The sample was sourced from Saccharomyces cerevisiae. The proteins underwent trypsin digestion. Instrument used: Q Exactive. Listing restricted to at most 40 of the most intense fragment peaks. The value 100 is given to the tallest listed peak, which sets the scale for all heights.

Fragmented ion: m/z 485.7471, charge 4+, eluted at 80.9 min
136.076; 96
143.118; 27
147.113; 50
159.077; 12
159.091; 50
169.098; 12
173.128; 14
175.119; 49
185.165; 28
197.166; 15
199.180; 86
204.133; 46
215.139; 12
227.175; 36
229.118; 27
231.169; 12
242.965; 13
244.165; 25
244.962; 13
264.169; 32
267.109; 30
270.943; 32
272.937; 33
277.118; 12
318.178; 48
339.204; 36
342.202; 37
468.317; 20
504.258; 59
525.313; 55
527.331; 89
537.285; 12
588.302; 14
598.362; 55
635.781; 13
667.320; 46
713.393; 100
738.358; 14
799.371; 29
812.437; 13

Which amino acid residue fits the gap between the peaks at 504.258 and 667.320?
For a gap of 163.062, the match is tyrosine (Y), with residue mass 163.063.

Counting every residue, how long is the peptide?
A total of 16 residues.

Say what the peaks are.
147.113	y1 +K
204.133	y2 +G
318.178	y3 +N
504.258	y4 +W
667.320	y5 +Y
738.358	y6 +A
635.781	y10^2+
537.285	b9^2+
339.204	b3-H2O
136.076	immonium Y
159.091	immonium W

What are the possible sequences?
KIDSIIHEHEAYWNGK (confidence 99%)